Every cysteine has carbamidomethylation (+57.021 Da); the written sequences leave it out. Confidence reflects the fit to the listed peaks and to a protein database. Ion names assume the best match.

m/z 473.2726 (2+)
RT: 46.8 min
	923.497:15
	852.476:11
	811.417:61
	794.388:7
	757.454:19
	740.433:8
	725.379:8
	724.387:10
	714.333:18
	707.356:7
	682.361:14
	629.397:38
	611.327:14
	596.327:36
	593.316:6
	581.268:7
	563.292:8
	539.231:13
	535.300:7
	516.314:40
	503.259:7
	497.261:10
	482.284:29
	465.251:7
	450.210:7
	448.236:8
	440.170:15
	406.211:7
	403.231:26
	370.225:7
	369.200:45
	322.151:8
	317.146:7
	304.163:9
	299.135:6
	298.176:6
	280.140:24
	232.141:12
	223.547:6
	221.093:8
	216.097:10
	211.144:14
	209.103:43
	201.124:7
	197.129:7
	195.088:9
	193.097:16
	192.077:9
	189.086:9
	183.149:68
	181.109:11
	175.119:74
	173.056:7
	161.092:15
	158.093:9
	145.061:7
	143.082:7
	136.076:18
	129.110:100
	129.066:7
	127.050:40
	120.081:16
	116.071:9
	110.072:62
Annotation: 175.12 [y1], 304.16 [y2], 403.23 [y3], 516.31 [y4], 629.40 [y5], 757.45 [y6], 189.09 [b2], 317.15 [b3], 158.09 [y1-NH3], 740.43 [y6-NH3], 370.23 [y6-H2O 2+], 299.14 [b3-H2O], 161.09 [a2]
Best hit: TSQLIVER
ID confidence: high, 99%
Modified residues: none | Backbone bonds with an ion: 6 of 7 | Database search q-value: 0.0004 | Protein: Synaptobrevin homolog YKT6 (YKT6, O15498)

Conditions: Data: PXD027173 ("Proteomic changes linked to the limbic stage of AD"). Taxon: Homo sapiens. Protease: trypsin. Instrument and fragmentation method: Q Exactive HF, HCD.